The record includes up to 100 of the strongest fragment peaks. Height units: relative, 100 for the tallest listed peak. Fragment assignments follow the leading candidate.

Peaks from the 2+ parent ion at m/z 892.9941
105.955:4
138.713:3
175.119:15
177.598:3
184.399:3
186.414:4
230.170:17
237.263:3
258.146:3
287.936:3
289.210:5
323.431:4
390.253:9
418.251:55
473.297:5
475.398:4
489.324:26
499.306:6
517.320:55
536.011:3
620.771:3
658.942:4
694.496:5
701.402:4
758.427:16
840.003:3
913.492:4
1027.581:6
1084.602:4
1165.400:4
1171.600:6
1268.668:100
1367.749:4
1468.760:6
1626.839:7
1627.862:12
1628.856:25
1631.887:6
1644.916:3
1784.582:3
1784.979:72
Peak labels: {"y1 +R": 175.12, "y9": 1027.58, "y10 +G": 1084.60, "y11 +S": 1171.60, "y12 +P": 1268.67, "y13 +V": 1367.75, "y14 +T": 1468.76, "b2 +(+229.16)-ST": 418.25, "b3 +V": 517.32, "b5 +PS": 701.40, "b6 +G": 758.43, "y8-17": 913.49, "b3-18": 499.31, "a1": 289.21, "a2": 390.25, "a3": 489.32, "precursor": 1784.98, "cleaved tag": 230.17}
Peptide call: (+229.16)-STVPSGPPMTAILER (confident, 99%)
Modifications: a TMT 6/10/11-plex tag on the N-terminus; Formula: C75[13C]4H134N19[15N]O24S; Matched intensity: 78%; Cleavages seen: 7 of 14; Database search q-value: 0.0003; Organism: Mus musculus; Observed mass: 1783.974 Da; Order taken from the database: P7-E14

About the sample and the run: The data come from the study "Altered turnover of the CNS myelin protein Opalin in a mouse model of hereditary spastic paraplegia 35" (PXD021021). Species: Mus musculus. Sample conditions: material: brain myelin; mixed conditions: wild type and FA2H knockout at 6, 13 and 17 months. The sample was digested using trypsin. Instrument of acquisition: LTQ Orbitrap Velos. The peak lists were processed by MaxQuant, which moves fragments of known charge to their 1+ m/z.